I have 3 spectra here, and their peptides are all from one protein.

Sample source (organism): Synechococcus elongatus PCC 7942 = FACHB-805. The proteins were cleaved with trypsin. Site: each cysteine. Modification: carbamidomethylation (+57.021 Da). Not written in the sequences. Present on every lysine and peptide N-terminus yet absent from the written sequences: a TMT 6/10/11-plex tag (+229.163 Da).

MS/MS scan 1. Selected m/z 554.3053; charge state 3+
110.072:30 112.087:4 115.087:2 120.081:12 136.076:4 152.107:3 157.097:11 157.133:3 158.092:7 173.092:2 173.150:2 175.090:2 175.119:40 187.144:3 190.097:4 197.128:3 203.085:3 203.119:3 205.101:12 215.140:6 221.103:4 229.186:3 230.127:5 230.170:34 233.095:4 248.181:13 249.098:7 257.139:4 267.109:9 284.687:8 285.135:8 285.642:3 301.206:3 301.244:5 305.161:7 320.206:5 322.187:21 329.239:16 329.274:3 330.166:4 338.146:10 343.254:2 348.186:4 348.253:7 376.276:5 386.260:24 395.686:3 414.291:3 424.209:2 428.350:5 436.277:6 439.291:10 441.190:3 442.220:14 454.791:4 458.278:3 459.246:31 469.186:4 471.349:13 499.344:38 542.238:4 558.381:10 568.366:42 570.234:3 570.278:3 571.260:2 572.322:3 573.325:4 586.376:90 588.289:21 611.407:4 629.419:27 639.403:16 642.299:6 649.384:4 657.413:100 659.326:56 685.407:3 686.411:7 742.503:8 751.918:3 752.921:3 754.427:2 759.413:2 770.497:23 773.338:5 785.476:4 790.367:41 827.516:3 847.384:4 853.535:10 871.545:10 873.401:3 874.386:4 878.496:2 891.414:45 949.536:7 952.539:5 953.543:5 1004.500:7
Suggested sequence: VGLSALTMAEHFR
Est. probability: 0.99
Alternative assignments: none found
Peak labels: 110.072 H immonium, 112.087 R-NH3 immonium, 120.081 F immonium, 158.092 y1-NH3, 175.090 MA-CO internal, 175.119 y1, 187.144 LT-CO internal, 197.128 LT-H2O internal, 203.085 MA internal, 205.101 TM-CO internal, 215.140 LT internal, 230.127 y3++, 230.170 cleaved tag, 233.095 TM internal, 249.098 EH-H2O internal, 257.139 HF-CO internal, 267.109 EH internal, 285.135 HF internal, 285.642 y4-H2O++, 301.244 a1, 305.161 y2-NH3, 322.187 y2, 329.239 b1, 330.166 y5++, 338.146 AEH internal, 386.260 b2, 395.686 y6++, 442.220 y3-NH3, 459.246 y3, 469.186 MAEH internal, 471.349 a3, 499.344 b3, 558.381 a4, 568.366 b4-H2O, 570.278 y4-H2O, 571.260 y4-NH3, 586.376 b4, 588.289 y4, 629.419 a5, 639.403 b5-H2O, 642.299 y5-NH3, 657.413 b5, 659.326 y5, 742.503 a6, 770.497 b6, 773.338 y6-NH3, 790.367 y6, 853.535 b7-H2O, 871.545 b7, 873.401 y7-H2O, 874.386 y7-NH3, 891.414 y7, 1004.500 y8

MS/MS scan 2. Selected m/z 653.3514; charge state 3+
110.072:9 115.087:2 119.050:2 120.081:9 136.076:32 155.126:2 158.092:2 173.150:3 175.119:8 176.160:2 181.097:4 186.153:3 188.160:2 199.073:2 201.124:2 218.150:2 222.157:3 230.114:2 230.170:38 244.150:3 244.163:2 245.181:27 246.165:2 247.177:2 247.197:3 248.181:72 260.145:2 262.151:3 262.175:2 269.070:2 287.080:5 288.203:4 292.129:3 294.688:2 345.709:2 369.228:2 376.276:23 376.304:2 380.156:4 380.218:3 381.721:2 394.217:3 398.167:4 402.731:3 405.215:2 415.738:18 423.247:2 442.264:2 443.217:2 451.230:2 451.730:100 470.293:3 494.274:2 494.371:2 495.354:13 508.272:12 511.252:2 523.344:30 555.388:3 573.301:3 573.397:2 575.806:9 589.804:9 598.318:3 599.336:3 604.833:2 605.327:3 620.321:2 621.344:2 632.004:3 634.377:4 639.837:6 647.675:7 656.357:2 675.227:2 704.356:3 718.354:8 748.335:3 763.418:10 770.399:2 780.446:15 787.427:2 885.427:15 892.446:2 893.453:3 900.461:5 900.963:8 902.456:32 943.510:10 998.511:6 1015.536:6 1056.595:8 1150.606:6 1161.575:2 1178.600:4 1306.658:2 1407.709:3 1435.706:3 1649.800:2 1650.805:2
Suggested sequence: TREGNDLYQEFK
Est. probability: 0.99
Alternative assignments: none found
Peak labels: 120.081 F immonium, 136.076 Y immonium, 230.170 cleaved tag, 244.163 b2++, 262.175 y2++, 292.129 YQ internal, 376.276 y1, 381.721 y4-H2O++, 394.217 b5++, 405.215 LYQ internal, 443.217 b6-NH3++, 451.730 b6++, 470.293 b2-NH3, 508.272 b7++, 523.344 y2, 589.804 b8++, 599.336 b3-NH3, 634.377 y3-H2O, 647.675 parent-NH3+++, 656.357 b4-NH3, 718.354 b10++, 763.418 y4-NH3, 770.399 b5-NH3, 780.446 y4, 787.427 b5, 885.427 b6-NH3, 902.456 b6, 943.510 y5, 998.511 b7-NH3, 1015.536 b7, 1056.595 y6, 1150.606 a8, 1161.575 b8-NH3, 1178.600 b8, 1306.658 b9, 1407.709 a10, 1435.706 b10

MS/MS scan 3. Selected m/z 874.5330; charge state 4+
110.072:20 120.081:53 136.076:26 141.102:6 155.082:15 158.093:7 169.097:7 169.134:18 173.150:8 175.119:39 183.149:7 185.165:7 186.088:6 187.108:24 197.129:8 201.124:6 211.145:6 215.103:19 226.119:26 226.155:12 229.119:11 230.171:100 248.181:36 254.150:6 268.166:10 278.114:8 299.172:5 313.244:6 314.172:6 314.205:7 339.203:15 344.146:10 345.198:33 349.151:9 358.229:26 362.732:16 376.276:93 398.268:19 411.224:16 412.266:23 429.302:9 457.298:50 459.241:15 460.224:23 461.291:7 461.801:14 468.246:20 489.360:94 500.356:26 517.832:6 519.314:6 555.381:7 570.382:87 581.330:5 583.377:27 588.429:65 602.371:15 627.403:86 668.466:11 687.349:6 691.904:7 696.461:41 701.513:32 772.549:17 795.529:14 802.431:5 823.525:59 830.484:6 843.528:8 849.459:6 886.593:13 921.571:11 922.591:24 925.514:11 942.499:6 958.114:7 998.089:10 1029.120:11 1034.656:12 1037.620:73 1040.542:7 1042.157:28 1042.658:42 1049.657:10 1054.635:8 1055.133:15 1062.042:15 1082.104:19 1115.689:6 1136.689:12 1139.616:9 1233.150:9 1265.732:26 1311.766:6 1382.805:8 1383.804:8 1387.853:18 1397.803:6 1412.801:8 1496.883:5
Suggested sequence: QVIGPVVDVEFPAGKLPQIYNALVIK
Est. probability: 0.99
Alternative assignments: none found
Peak labels: 120.081 F immonium, 136.076 Y immonium, 141.102 PA-CO internal, 155.082 GP internal, 158.093 NA-CO internal, 169.097 PA internal, 169.134 PV-CO internal, 183.149 LP-CO internal, 186.088 NA internal, 187.108 VD-CO internal, 197.129 PV internal, 201.124 VE-CO internal, 211.145 LP internal, 215.103 VD internal, 226.119 PQ internal, 229.119 VE internal, 230.171 cleaved tag, 254.150 GPV internal, 268.166 IGP internal, 278.114 YN internal, 299.172 NAL internal, 314.172 VVD internal, 339.203 LPQ internal, 344.146 DVE internal, 349.151 YNA internal, 358.229 b1, 376.276 y1, 411.224 PVVD internal, 429.302 a2, 457.298 b2, 489.360 y2, 570.382 b3, 583.377 PAGK internal, 588.429 y3, 627.403 b4, 687.349 PQIYNA internal, 696.461 KLPQ internal, 701.513 y4, 772.549 y5, 795.529 a6, 823.525 b6, 886.593 y6, 922.591 b7, 958.114 y13++, 998.089 b15++, 1037.620 b8, 1042.157 y15++, 1042.658 y15++ M+1, 1049.657 y7, 1054.635 b16++, 1055.133 b16++ M+1, 1115.689 y16++, 1136.689 b9, 1265.732 b10, 1387.853 y10, 1397.803 b22++, 1412.801 b11

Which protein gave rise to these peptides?
ATP synthase subunit beta (atpD, Q31KS4).

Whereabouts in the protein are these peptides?
QVIGPVVDVEFPAGKLPQIYNALVIK (15-40), TREGNDLYQEFK (196-207), VGLSALTMAEHFR (239-251).

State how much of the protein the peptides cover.
11% of the protein: 51 of 484 residues.